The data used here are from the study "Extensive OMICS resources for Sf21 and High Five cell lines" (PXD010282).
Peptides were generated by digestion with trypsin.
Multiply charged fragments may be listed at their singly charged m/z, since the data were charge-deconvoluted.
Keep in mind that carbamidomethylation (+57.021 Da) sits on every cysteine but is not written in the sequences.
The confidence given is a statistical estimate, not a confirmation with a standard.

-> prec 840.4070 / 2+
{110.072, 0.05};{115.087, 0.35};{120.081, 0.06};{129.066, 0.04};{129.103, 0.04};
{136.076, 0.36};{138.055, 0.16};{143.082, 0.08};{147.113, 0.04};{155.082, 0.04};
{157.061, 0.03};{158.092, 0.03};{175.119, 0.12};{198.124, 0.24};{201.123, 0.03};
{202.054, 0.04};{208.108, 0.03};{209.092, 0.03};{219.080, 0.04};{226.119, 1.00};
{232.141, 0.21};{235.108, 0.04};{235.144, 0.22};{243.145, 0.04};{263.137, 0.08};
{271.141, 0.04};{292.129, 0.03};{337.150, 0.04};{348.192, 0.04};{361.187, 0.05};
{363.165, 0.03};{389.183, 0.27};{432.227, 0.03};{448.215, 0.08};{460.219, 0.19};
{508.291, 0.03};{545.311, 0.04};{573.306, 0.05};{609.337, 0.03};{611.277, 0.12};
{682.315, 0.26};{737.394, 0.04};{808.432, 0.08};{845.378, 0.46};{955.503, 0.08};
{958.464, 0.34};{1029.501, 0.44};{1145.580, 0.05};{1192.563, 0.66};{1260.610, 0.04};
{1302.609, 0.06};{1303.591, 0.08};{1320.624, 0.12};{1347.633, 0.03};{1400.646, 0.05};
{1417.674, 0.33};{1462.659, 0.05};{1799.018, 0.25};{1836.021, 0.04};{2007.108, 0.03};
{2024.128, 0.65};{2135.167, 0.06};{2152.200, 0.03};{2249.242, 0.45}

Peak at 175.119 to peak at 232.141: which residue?
Measured gap 57.022 versus residue mass 57.021: a match to glycine (G).

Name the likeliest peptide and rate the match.
IYPQYGLYAYSEGR, probability 99%

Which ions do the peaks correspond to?
175.119 [y1] | 232.141 [y2] | 361.187 [y3] | 448.215 [y4] | 611.277 [y5] | 682.315 [y6] | 845.378 [y7] | 958.464 [y8] | 158.092 [y1-NH3] | 1302.609 [b11-NH3] | 348.192 [internal-LYA] | 389.183 [internal-YPQ] | 136.076 [Y immonium]

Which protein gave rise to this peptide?
GPI inositol-deacylase (LOC113491921, A0A7E5V9I4, Trichoplusia ni), residues 60 to 73.

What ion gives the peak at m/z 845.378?
Ion: y7. m/z: 845.378. Corresponds to the last 7 residues (YAYSEGR), charge 1+.

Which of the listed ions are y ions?
y1, y2, y3, y4, y5, y6, y7 and y8.